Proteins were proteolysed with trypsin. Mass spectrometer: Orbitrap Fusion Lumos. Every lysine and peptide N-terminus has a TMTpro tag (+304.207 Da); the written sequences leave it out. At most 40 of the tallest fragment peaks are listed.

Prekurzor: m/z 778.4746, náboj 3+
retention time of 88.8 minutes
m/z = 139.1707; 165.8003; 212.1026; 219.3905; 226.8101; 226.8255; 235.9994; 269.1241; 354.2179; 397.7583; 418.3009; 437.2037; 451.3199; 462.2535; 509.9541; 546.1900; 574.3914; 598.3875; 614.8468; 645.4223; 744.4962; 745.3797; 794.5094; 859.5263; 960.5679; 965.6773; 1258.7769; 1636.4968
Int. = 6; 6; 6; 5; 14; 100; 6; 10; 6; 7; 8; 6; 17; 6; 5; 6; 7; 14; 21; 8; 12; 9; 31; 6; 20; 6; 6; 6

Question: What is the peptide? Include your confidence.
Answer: IGVAVDTPNGLVVPVFK [high]

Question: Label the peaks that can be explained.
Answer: 269.1241 is internal PNG; 397.7583 is y4(2+); 418.3009 is b1; 451.3199 is y1; 574.3914 is b3; 598.3875 is y2; 645.4223 is b4; 744.4962 is b5; 794.5094 is y4; 859.5263 is b6; 960.5679 is b7

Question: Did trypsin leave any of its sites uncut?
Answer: Zero missed sites.

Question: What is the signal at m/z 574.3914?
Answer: The signal at m/z 574.3914 is annotated b3: the first 3 residues (IGV), charge 1+.

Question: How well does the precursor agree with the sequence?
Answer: Theoretical m/z 778.4745; mass error +0.2 ppm.